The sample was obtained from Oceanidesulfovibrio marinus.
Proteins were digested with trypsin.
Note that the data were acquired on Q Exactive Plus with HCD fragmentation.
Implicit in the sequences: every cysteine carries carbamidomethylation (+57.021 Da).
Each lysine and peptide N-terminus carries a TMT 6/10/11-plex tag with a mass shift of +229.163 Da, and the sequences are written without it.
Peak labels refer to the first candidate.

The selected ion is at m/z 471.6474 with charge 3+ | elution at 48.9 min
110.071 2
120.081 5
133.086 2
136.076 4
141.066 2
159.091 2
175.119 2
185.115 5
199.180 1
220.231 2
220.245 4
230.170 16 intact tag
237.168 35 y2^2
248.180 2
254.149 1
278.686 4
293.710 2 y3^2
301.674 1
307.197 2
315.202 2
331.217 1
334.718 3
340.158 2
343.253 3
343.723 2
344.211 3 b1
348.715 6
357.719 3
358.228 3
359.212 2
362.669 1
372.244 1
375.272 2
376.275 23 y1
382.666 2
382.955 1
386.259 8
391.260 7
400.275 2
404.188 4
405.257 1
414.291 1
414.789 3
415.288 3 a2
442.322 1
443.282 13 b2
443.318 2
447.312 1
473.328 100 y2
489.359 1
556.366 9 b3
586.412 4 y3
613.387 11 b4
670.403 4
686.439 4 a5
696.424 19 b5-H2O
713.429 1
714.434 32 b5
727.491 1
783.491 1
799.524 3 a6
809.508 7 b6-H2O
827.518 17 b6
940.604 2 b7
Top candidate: NVLGTLLPK (prob. 99%)
Modified residues: only the fixed ones | Elemental formula: C60[13C]8H119N13[15N]2O16 | Calculated monoisotopic mass: 1411.9168 Da | Matched intensity: 72% | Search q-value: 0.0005 | Neutral mass: 1411.920 Da | Stretches of unproven order: none